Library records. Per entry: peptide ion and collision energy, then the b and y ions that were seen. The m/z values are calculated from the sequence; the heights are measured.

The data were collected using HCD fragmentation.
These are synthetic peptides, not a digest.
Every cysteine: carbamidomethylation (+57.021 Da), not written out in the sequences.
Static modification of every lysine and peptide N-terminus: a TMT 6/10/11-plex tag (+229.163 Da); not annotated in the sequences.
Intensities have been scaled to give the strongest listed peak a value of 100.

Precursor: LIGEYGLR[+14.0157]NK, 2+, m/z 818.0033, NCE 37
343.254, int 100 [b1]
376.276, int 17 [y1]
456.338, int 35 [b2]
490.319, int 20 [y2]
497.306, int 14 [y6(2+)]
513.360, int 13 [b3]
573.348, int 4 [b8(2+)]
590.338, int 2 [y8(2+)]
630.369, int 5 [b9(2+)]
642.402, int 26 [b4]
646.880, int 5 [y9(2+)]
660.435, int 3 [y3]
805.466, int 8 [b5]
830.541, int 5 [y5]
862.487, int 8 [b6]
975.571, int 6 [b7]
993.604, int 13 [y6]
1122.647, int 6 [y7]
1179.668, int 27 [y8]
1292.752, int 27 [y9]

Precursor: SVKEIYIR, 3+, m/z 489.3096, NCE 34
175.119, int 97 [y1]
288.203, int 3 [y2]
317.202, int 6 [b1]
387.268, int 10 [b3(2+)]
416.271, int 3 [b2]
451.789, int 64 [b4(2+)]
508.331, int 78 [b5(2+)]
525.829, int 8 [y6(2+)]
564.350, int 14 [y4]
575.363, int 9 [y7(2+)]
589.863, int 100 [b6(2+)]
646.405, int 36 [b7(2+)]
693.393, int 2 [y5]

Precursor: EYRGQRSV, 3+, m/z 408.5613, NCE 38
118.086, int 9 [y1]
205.118, int 12 [y2]
339.692, int 25 [b3(2+)]
351.704, int 19 [y6(2+)]
359.213, int 100 [b1]
361.219, int 11 [y3]
368.203, int 9 [b4(2+)]
432.232, int 27 [b5(2+)]
433.236, int 53 [y7(2+)]
489.278, int 24 [y4]
510.283, int 5 [b6(2+)]
522.276, int 32 [b2]
546.299, int 53 [y5]
863.457, int 4 [b5]

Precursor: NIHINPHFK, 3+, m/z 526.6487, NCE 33
297.682, int 51 [b3(2+)]
330.705, int 57 [y3(2+)]
344.213, int 9 [b1]
354.224, int 22 [b4(2+)]
376.276, int 41 [y1]
379.232, int 86 [y4(2+)]
411.245, int 87 [b5(2+)]
436.253, int 14 [y5(2+)]
457.297, int 27 [b2]
459.772, int 16 [b6(2+)]
492.795, int 10 [y6(2+)]
523.344, int 100 [y2]
528.301, int 17 [b7(2+)]
594.356, int 51 [b3]
601.835, int 4 [b8(2+)]
660.403, int 30 [y3]
707.440, int 25 [b4]
757.456, int 57 [y4]
821.483, int 47 [b5]
871.499, int 8 [y5]

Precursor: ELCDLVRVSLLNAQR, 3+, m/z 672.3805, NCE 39
175.119, int 63 [y1]
303.178, int 5 [y2]
359.213, int 24 [b1]
472.297, int 13 [b2]
488.258, int 11 [y4]
528.817, int 4 [y9(2+)]
558.308, int 17 [b7(2+)]
578.352, int 4 [y10(2+)]
601.342, int 13 [y5]
607.842, int 3 [b8(2+)]
632.328, int 6 [b3]
634.893, int 100 [y11(2+)]
651.358, int 15 [b9(2+)]
692.407, int 3 [y12(2+)]
707.900, int 23 [b10(2+)]
714.426, int 8 [y6]
747.354, int 69 [b4]
764.442, int 17 [b11(2+)]
772.422, int 3 [y13(2+)]
801.458, int 24 [y7]
821.463, int 25 [b12(2+)]
828.964, int 12 [y14(2+)]
856.982, int 9 [b13(2+)]
860.439, int 17 [b5]
900.526, int 18 [y8]
921.011, int 10 [b14(2+)]
959.507, int 5 [b6]

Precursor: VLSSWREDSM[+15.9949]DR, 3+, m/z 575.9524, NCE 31
175.119, int 100 [y1]
290.146, int 7 [y2]
329.239, int 14 [b1]
437.181, int 2 [y3]
442.323, int 10 [b2]
462.696, int 1 [y7(2+)]
479.787, int 18 [b6(2+)]
524.213, int 33 [y4]
529.355, int 14 [b3]
544.309, int 11 [b7(2+)]
601.822, int 99 [b8(2+)]
616.387, int 32 [b4]
639.240, int 9 [y5]
642.767, int 2 [y10(2+)]
645.338, int 15 [b9(2+)]
699.309, int 9 [y11(2+)]
718.856, int 12 [b10(2+)]
768.283, int 14 [y6]
776.369, int 53 [b11(2+)]
802.466, int 6 [b5]

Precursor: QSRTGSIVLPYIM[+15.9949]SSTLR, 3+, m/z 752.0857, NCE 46
175.119, int 100 [y1]
288.203, int 34 [y2]
301.185, int 7 [b3(2+)]
358.229, int 31 [b1]
389.251, int 17 [y3]
423.735, int 86 [b6(2+)]
445.261, int 19 [b2]
476.283, int 26 [y4]
480.277, int 64 [b7(2+)]
529.811, int 99 [b8(2+)]
563.315, int 32 [y5]
586.353, int 54 [b9(2+)]
601.362, int 7 [b3]
634.880, int 16 [b10(2+)]
702.410, int 15 [b4]
716.411, int 21 [b11(2+)]
759.431, int 34 [b5]
823.434, int 6 [y7]
846.463, int 31 [b6]
959.547, int 33 [b7]
1058.616, int 20 [b8]
1171.700, int 10 [b9]

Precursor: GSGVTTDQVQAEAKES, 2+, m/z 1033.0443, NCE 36
287.192, int 25 [b1]
374.224, int 23 [b2]
431.245, int 39 [b3]
530.314, int 63 [b4]
592.350, int 40 [y3]
631.361, int 36 [b5]
663.387, int 61 [y4]
732.409, int 18 [b6]
792.430, int 28 [y5]
846.436, int 3 [y14(2+)]
847.436, int 100 [b7]
863.467, int 33 [y6]
916.002, int 29 [b14(2+)]
975.494, int 43 [b8]
980.523, int 28 [b15(2+)]
991.526, int 31 [y7]
1074.563, int 27 [b9]
1090.594, int 15 [y8]
1202.621, int 22 [b10]
1218.653, int 21 [y9]
1273.659, int 8 [b11]
1333.680, int 6 [y10]
1402.701, int 8 [b12]
1434.727, int 5 [y11]
1473.738, int 3 [b13]
1535.775, int 4 [y12]

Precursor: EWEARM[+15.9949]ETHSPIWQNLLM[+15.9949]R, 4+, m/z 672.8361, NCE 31
175.119, int 27 [y1]
322.154, int 13 [y2]
359.213, int 9 [b1]
395.716, int 4 [y6(2+)]
435.238, int 37 [y3]
472.557, int 24 [b9(3+)]
488.755, int 17 [y7(2+)]
501.568, int 44 [b10(3+)]
533.919, int 46 [b11(3+)]
545.292, int 4 [b2]
548.323, int 22 [y4]
571.614, int 53 [b12(3+)]
589.279, int 11 [b7(2+)]
593.824, int 37 [y9(2+)]
633.640, int 16 [b13(3+)]
637.340, int 22 [y10(2+)]
662.365, int 84 [y5]
676.326, int 43 [b14(3+)]
708.332, int 48 [b9(2+)]
714.341, int 16 [b15(3+)]
715.351, int 11 [y17(3+)]
751.848, int 90 [b10(2+)]
790.424, int 71 [y6]
856.917, int 57 [b12(2+)]
949.956, int 11 [b13(2+)]
976.503, int 100 [y7]
1089.587, int 11 [y8]
1186.640, int 17 [y9]

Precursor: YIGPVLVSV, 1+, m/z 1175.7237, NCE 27
393.234, int 35 [b1]
417.271, int 2 [y4]
506.318, int 75 [b2]
563.339, int 35 [b3]
613.392, int 7 [y6]
660.392, int 3 [b4]
670.413, int 8 [y7]
759.460, int 48 [b5]
783.497, int 12 [y8]
872.544, int 76 [b6]
971.613, int 100 [b7]
1058.645, int 25 [b8]